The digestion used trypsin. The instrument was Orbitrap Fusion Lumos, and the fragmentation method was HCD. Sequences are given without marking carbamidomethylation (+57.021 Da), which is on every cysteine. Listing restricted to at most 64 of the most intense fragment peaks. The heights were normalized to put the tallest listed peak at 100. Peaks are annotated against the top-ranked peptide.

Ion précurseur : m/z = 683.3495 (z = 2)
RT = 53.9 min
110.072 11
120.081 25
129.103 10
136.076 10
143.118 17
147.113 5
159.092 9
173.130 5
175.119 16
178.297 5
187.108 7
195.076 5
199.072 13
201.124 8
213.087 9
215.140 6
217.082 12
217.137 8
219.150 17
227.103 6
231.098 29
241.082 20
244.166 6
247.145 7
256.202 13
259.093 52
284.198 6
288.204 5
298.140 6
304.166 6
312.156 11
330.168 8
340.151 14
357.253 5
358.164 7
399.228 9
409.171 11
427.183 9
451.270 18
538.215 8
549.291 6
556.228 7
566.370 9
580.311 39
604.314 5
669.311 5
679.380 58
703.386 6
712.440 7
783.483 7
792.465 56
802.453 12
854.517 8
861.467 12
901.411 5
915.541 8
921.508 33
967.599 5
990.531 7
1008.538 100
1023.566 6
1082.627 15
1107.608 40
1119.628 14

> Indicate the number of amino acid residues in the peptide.
Its length is 11 residues.

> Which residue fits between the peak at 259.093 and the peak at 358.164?
Spacing 99.071 -> valine (V), residue mass 99.068.

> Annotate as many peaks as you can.
175.119: y1
288.204: y2
451.270: y3
580.311: y4
679.380: y5
792.465: y6
921.508: y7
1008.538: y8
1107.608: y9
259.093: b2
358.164: b3
990.531: y8-H2O
241.082: b2-H2O
340.151: b3-H2O
427.183: b4-H2O
556.228: b5-H2O
669.311: b6-H2O
231.098: a2
330.168: a3
187.108: int VS
199.072: int SE-H2O
217.082: int SE
136.076: imm. Y

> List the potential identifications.
EEVSELVEYLR
How sure: 0.99

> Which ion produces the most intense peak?
m/z 1008.538 = y8; the last 8 residues (SELVEYLR), charge 1+.

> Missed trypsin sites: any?
The peptide contains none.

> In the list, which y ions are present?
y1, y2, y3, y4, y5, y6, y7, y8 and y9.